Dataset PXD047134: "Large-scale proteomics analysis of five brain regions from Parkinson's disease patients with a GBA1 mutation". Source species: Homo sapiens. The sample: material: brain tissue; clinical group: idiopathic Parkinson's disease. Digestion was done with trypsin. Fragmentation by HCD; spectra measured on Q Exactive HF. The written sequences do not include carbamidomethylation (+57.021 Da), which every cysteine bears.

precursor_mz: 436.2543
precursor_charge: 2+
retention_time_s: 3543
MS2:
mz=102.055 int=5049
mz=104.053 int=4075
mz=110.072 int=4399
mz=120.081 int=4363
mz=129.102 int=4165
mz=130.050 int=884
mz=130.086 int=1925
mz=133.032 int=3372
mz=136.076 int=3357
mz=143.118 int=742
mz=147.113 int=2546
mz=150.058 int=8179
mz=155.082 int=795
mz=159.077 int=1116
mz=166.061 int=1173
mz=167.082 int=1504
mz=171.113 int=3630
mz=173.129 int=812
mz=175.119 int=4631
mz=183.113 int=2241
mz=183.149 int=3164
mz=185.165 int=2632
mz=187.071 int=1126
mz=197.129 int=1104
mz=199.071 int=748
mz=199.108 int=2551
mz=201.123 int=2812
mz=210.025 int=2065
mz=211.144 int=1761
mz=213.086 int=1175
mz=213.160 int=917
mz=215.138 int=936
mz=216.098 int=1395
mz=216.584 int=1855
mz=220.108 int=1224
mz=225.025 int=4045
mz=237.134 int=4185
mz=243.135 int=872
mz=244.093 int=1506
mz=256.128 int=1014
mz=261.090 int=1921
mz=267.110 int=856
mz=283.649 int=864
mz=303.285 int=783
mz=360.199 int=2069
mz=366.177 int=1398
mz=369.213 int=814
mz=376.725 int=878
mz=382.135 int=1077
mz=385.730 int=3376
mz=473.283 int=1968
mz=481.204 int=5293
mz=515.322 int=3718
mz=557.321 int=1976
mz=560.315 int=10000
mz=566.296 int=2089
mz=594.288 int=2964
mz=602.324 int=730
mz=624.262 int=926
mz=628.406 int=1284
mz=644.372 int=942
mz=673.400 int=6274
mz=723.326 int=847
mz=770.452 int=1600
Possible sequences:
- TPLSLGQR (prob. 99%)
PTMs: none | Error: +2.0 ppm | Bond coverage: 6 of 7 | Protein: Voltage-dependent R-type calcium channel subunit alpha-1E (CACNA1E, Q15878) | Protein positions: 872-879 | Precursor neutral mass: 870.494 Da
Peak annotations: 171.113 = a(2), 175.119 = y(1), 199.108 = b(2), 360.199 = y(3), 376.725 = y(7)-H2O²⁺, 385.730 = y(7)²⁺, 473.283 = y(4), 560.315 = y(5), 673.400 = y(6), 770.452 = y(7)